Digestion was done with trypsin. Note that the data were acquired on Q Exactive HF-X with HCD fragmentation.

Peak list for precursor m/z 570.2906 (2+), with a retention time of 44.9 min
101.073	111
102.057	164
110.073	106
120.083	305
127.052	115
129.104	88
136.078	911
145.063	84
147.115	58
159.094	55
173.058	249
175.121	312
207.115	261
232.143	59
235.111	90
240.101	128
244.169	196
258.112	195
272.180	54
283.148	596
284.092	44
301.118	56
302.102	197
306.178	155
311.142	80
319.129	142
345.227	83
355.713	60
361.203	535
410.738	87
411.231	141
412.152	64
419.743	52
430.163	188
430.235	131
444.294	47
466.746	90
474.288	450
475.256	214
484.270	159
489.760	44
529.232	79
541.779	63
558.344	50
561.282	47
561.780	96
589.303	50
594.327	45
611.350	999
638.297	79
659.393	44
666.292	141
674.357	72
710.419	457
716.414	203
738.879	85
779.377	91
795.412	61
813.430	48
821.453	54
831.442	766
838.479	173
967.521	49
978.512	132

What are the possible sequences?
- GDEQVHIWR 99%

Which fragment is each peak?
101.073 imm(Q); 102.057 imm(E); 110.073 imm(H); 145.063 a2; 159.094 imm(W); 173.058 b2; 175.121 y1; 240.101 internal EQ-H2O; 258.112 internal EQ; 284.092 b3-H2O; 302.102 b3; 306.178 y4(2+); 355.713 y5(2+); 361.203 y2; 411.231 y6-NH3(2+); 412.152 b4-H2O; 419.743 y6(2+); 430.163 b4; 474.288 y3; 475.256 y7-H2O(2+); 484.270 y7(2+); 529.232 b5; 541.779 y8(2+); 561.282 precursor-H2O(2+); 561.780 precursor-NH3(2+); 594.327 y4-NH3; 611.350 y4; 638.297 a6; 666.292 b6; 710.419 y5; 779.377 b7; 821.453 y6-NH3; 838.479 y6; 967.521 y7